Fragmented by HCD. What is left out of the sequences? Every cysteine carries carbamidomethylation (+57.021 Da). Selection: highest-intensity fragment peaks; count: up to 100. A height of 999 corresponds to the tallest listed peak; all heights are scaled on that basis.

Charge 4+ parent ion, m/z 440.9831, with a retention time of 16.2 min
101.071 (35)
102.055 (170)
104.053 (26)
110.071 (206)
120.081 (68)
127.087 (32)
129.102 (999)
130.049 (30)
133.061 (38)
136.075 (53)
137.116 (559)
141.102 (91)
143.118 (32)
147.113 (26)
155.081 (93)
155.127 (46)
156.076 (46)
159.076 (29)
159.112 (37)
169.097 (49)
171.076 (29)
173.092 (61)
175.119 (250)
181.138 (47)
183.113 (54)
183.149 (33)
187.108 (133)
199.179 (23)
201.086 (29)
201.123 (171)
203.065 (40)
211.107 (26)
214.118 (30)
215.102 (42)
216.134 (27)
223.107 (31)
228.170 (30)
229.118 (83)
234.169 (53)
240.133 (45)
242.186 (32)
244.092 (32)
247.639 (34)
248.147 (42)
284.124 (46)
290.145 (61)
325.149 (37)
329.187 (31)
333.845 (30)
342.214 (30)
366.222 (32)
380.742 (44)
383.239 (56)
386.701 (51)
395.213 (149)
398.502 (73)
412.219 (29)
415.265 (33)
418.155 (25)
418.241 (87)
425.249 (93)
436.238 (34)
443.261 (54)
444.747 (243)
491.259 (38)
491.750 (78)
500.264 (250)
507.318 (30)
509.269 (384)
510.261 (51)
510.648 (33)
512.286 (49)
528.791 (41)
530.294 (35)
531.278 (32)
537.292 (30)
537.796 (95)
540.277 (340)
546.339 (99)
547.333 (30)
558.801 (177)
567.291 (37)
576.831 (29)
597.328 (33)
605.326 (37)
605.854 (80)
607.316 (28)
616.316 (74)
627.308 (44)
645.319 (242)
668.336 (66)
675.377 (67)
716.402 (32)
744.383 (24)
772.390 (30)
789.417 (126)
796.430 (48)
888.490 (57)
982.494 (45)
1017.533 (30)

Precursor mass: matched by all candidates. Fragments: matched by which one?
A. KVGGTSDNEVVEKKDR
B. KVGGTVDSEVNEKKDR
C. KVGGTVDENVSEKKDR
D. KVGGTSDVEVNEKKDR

Chosen: D (KVGGTSDVEVNEKKDR).

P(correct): 99%
Annotation: 102.055 immonium E | 175.119 y1 | 214.118 int VGG | 228.170 b2 | 290.145 y2 | 329.187 y5-H2O^2 | 342.214 b4 | 386.701 y6-NH3^2 | 395.213 y6^2 | 415.265 a5 | 418.241 y3 | 425.249 b5-H2O | 436.238 y7-NH3^2 | 443.261 b5 | 444.747 y7^2 | 491.259 b14^3 | 500.264 y8-H2O^2 | 509.269 y8^2 | 512.286 b6-H2O | 530.294 b6 | 546.339 y4 | 558.801 y9^2 | 607.316 y10-H2O^2 | 616.316 y10^2 | 627.308 b7-H2O | 645.319 b7 | 675.377 y5 | 744.383 b8 | 772.390 y6-NH3 | 789.417 y6 | 888.490 y7 | 1017.533 y8